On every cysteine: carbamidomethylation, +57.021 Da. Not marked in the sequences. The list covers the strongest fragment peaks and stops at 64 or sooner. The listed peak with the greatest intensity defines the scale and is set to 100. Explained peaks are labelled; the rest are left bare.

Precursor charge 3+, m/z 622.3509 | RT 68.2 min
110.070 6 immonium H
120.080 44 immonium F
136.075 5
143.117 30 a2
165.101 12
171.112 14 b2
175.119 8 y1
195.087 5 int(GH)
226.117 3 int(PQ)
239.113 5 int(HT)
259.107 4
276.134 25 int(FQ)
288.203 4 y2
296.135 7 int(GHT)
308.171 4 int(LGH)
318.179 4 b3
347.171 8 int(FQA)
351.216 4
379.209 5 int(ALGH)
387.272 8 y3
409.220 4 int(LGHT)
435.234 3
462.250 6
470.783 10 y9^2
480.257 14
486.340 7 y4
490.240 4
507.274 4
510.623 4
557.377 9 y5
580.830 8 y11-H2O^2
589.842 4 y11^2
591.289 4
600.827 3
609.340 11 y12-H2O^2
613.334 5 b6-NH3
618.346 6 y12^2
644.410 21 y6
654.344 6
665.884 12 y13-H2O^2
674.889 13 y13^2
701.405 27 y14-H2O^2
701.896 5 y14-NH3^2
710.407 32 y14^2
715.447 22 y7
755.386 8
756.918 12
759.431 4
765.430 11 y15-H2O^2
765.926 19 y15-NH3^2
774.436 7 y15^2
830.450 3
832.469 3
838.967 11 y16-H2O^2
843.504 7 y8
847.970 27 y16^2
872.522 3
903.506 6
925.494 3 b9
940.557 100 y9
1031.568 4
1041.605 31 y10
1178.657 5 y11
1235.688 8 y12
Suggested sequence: AVFQALGHTPQASAVVIR - confident
Modifications: none
Error: -0.6 ppm
Share of listed intensity explained: 84%
Organism: Toxoplasma gondii
Residues the ladder does not order: A1-V2

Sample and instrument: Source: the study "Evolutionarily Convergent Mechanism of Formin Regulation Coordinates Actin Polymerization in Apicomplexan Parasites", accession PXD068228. Source species: Toxoplasma gondii ME49. Recorded for this sample: strain: ME49; extract: in-gel tryptic digest. The proteins were cleaved with trypsin. What were the spectra measured on? Orbitrap Eclipse.